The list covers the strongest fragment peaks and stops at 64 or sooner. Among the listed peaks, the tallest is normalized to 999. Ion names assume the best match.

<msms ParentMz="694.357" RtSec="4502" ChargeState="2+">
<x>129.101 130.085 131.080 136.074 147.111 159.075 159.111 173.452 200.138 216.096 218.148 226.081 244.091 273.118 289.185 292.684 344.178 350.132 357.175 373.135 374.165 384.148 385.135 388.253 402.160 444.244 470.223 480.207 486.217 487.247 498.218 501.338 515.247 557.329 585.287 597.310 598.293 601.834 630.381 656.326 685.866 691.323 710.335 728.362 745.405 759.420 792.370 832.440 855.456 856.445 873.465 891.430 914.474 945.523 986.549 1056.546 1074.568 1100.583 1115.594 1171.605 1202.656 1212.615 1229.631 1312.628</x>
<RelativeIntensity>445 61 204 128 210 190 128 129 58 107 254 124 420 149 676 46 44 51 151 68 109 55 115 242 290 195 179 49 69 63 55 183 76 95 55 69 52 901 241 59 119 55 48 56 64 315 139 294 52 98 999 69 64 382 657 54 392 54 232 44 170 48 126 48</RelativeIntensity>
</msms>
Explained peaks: y1-18 = 129.101, y1-17 = 130.085, a2 = 131.080, y1 = 147.111, b2 = 159.075, y2-18 = 200.138, NE-28 internal = 216.096, y2 = 218.148, NE-18 internal = 226.081, NE internal = 244.091, b3 = 273.118, y3 = 289.185, NEL internal = 357.175, NEE internal = 373.135, a4 = 374.165, b4-18 = 384.148, b4-17 = 385.135, y4 = 388.253, b4 = 402.160, ELNE internal = 486.217, a5 = 487.247, b5-17 = 498.218, y5 = 501.338, b5 = 515.247, y6 = 630.381, y7 = 759.420, y8-18 = 855.456, y8-17 = 856.445, y8 = 873.465, y9 = 986.549, y10 = 1115.594, y11-17 = 1212.615, y11 = 1229.631
Best candidate: SANELNEELVAAK
Match probability: 99%
Elemental formula: C58H98N16O23
Monoisotopic mass: 1386.6991 Da
Share of listed intensity explained: 63%
Cleavages seen: 11 of 12
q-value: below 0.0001
Protein match: Large ribosomal subunit protein uL29 (rpmC, A0A3E2V8C9)
Position in protein: 14-26
Taxon: Enterocloster citroniae
Observed mass: 1386.699 Da

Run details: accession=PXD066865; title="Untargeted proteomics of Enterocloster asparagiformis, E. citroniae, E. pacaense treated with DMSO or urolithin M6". Experimental condition: material: cell lysate; treatment: vehicle (DMSO); time: 4 h. The peptides result from digestion with trypsin. Instrument | Orbitrap Fusion.